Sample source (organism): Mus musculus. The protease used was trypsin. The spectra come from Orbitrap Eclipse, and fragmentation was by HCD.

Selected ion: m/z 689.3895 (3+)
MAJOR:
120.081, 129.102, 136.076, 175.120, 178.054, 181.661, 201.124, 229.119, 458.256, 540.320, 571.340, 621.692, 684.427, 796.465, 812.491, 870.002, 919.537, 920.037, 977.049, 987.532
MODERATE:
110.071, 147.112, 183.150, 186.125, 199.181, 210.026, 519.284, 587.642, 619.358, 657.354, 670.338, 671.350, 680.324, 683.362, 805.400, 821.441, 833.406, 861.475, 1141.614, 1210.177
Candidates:
1. LDVFTRPASPGLQLLPWR (confidence 99%)
Modified residues: none
Chemical formula: C97H152N26O24
Monoisotopic mass: 2065.1473 Da
Error: -0.3 ppm
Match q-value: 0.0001
From protein: RelA-associated inhibitor (Ppp1r13l, Q5I1X5)
Organism: Mus musculus
Labelled peaks:
120.081 imm. F
175.120 y1
201.124 a2
229.119 b2
458.256 y3
540.320 y9(2+)
571.340 y4
619.358 y11(2+)
683.362 b13-NH3(2+)
684.427 y5
796.465 y14(2+)
812.491 y6
861.475 y15-NH3(2+)
870.002 y15(2+)
919.537 y16(2+)
920.037 y16(2+) M+1
977.049 y17(2+)
987.532 b9
1141.614 b11